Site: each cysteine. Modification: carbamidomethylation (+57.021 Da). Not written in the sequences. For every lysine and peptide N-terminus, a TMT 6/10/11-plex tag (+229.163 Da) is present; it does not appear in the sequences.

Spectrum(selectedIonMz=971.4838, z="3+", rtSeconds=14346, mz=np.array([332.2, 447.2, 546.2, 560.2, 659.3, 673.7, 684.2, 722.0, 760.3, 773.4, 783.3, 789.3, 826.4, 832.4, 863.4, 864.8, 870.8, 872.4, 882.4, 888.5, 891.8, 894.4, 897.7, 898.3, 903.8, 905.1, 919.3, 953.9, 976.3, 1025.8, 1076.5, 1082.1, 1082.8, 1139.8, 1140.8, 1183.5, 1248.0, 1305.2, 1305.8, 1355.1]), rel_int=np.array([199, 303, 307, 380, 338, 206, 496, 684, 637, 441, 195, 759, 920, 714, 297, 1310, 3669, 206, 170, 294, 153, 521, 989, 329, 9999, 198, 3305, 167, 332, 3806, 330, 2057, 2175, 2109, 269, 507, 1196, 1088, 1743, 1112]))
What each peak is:
y7	863.4
b12++	919.3
b13++	976.3
b14++	1025.8
y9	1076.5
b15++	1082.1
b16++	1139.8
b17++	1183.5
b18++	1248.0
b19++	1305.2
b20++	1355.1
Possible peptides:
  DVVELTDDTFDKNVLDSEDVW, probability 90%
Modifications: only the fixed ones
Theoretical neutral mass: 2911.4381 Da
Error: -2.9 ppm
Backbone bonds with an ion: 9 of 20
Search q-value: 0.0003
Source protein: Protein disulfide-isomerase A6 (Pdia6, Q63081)
Protein's organism: Rattus norvegicus
Neutral mass: 2911.430 Da
Order not fixed by the main ion series: D1-K12

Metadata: The sample comes from Rattus norvegicus. Sample conditions: strain: Han Wistar (RjHan:WI); time: 12 weeks on diet; diet: CDAA and CSAA animals mixed in one TMT plex. Digestion: trypsin. Note that the data were acquired on Orbitrap Fusion Lumos with CID fragmentation. Expect fragment mass errors of up to 0.5 m/z.